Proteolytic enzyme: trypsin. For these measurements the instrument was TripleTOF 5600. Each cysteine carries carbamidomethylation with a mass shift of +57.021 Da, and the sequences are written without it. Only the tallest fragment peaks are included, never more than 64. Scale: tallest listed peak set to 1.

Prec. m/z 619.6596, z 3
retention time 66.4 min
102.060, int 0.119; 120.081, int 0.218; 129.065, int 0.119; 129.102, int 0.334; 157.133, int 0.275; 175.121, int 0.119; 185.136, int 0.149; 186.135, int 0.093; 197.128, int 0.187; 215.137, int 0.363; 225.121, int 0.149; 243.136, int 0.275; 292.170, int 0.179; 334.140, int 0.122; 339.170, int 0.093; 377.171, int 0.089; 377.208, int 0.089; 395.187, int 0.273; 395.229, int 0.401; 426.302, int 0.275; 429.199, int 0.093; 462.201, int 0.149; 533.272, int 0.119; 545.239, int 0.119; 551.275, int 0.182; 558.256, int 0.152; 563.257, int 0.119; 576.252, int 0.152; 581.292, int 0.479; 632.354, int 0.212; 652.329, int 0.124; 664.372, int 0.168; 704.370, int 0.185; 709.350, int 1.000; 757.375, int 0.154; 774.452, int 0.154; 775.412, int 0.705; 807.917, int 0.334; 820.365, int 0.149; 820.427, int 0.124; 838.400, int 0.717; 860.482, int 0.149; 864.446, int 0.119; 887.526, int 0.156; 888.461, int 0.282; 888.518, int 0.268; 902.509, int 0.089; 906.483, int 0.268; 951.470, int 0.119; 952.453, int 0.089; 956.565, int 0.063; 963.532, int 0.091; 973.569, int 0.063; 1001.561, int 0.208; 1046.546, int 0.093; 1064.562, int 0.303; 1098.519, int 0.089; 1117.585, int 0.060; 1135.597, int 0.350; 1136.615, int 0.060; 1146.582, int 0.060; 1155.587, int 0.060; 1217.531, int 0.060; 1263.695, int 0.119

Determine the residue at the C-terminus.
Lysine, i.e. K.

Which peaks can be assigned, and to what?
395.229 -> y3; 581.292 -> y5; 652.329 -> y6; 709.350 -> y7; 838.400 -> y8; 951.470 -> y9; 1064.562 -> y10; 1135.597 -> y11; 1263.695 -> y12; 632.354 -> y12 2+; 807.917 -> y15 2+; 243.136 -> b2; 906.483 -> b8; 129.102 -> y1-H2O; 1046.546 -> y10-H2O; 1117.585 -> y11-H2O; 225.121 -> b2-H2O; 1001.561 -> b9-H2O; 215.137 -> a2; 129.065 -> int GA; 334.140 -> int GEF; 120.081 -> immonium F

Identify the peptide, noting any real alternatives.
{"EISTYKALLEGAGEFTK": "confident, 99%"}